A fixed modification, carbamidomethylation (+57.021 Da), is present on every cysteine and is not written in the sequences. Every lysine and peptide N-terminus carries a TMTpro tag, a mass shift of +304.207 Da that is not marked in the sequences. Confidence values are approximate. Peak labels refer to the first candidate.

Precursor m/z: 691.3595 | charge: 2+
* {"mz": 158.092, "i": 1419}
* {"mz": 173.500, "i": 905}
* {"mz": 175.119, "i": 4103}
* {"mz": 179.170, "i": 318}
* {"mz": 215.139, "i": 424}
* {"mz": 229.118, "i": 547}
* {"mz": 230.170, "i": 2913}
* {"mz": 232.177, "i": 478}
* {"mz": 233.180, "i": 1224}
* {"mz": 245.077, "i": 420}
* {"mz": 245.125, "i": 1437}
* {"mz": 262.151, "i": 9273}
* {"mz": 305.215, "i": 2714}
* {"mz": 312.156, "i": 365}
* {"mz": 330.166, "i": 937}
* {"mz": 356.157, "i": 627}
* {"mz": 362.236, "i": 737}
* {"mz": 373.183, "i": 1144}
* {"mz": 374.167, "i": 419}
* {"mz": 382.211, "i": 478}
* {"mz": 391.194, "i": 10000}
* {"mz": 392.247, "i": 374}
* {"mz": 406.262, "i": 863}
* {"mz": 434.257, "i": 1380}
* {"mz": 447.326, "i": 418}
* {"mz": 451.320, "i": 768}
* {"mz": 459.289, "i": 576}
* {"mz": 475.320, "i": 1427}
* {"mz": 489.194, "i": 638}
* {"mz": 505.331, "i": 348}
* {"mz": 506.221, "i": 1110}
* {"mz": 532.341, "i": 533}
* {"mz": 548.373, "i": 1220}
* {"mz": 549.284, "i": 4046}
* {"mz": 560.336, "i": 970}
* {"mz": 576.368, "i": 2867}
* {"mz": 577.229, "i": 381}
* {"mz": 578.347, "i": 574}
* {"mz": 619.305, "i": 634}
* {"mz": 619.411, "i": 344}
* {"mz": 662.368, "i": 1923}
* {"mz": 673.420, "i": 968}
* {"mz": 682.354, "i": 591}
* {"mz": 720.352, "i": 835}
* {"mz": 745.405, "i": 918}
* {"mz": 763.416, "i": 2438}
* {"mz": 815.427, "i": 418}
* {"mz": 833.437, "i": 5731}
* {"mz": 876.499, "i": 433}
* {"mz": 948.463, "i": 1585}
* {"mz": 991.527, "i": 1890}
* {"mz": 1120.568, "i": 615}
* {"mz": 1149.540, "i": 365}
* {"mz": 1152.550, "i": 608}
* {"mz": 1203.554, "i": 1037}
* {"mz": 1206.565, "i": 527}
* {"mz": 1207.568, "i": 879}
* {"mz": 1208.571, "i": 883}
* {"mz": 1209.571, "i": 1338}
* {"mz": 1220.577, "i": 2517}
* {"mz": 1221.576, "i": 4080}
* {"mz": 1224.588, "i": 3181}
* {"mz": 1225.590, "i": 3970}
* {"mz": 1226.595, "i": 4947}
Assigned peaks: y1 at 175.119, y2 at 262.151, y3 at 391.194, y4 at 506.221, y5 at 619.305, y6 at 720.352, y7 at 833.437, y8 at 948.463, b1 at 434.257, b2 at 549.284, b3 at 662.368, b4 at 763.416, b5 at 876.499, b6 at 991.527, b7 at 1120.568, y1-NH3 at 158.092, y2-NH3 at 245.125, y3-H2O at 373.183, y3-NH3 at 374.167, y4-NH3 at 489.194, y7-H2O at 815.427, b4-H2O at 745.405, a1 at 406.262, precursor-H2O++ at 682.354, IT internal at 215.139, DI internal at 229.118, DE internal at 245.077, DIT-H2O internal at 312.156, DIT internal at 330.166, cleaved tag at 305.215
Peptide matches:
1. EDITLDESR, probability 0.99
Error: -0.9 ppm
Taxon: Rattus norvegicus
Measured neutral mass: 1380.704 Da
Order taken from the database: none

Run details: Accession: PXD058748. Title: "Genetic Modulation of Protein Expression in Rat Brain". Sample: Rattus norvegicus. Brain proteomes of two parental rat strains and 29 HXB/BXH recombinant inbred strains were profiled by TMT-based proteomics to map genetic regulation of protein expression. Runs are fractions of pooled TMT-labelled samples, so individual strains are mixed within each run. Recorded for this sample: material: whole brain. The protein sample was treated with trypsin for digestion. Spectra were acquired by HCD fragmentation; the instrument was Orbitrap Fusion.